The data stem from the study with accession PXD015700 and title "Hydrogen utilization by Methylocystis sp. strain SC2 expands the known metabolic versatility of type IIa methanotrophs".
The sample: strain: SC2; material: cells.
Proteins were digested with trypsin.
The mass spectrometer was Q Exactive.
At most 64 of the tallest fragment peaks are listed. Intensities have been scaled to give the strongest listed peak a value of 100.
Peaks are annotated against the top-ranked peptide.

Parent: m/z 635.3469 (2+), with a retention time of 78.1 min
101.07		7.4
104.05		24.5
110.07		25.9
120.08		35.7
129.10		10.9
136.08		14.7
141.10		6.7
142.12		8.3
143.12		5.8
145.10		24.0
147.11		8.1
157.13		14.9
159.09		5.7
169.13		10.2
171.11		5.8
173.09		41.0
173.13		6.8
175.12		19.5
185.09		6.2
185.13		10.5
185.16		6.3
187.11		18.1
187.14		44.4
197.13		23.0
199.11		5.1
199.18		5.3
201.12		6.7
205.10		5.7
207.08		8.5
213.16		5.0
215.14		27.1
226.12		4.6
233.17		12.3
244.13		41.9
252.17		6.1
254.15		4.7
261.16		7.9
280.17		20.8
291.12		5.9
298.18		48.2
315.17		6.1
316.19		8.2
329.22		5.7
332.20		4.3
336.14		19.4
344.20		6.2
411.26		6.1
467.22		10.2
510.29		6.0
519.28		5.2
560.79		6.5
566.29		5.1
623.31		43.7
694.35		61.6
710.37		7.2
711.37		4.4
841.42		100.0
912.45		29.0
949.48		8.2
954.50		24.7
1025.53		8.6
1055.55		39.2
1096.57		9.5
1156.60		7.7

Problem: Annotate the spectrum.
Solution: y1 (175.12) | y3 (467.22) | y4 (566.29) | y5 (623.31) | y6 (694.35) | y7 (841.42) | y8 (954.50) | y9 (1055.55) | y10 (1156.60) | b2 (215.14) | b3 (316.19) | y9-H2O(2+) (519.28) | b2-H2O (197.13) | b3-H2O (298.18) | b4-H2O (411.26) | a2 (187.14) | internal LF-CO (233.17) | internal LF (261.16) | internal LFA (332.20) | imm. F (120.08) | imm. Y (136.08)

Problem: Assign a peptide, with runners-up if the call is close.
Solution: LTTLFAGVYER
Confidence in the match: 99%

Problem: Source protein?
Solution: Uncharacterized protein (F7D13_10910, A0ABX6EKR6, Methylocystis rosea), residues 102 to 112; the same sequence is also encoded elsewhere (other genes: 1).

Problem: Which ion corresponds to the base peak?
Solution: m/z 841.42 is assigned as y7, that is, the last 7 residues (FAGVYER), charge 1+.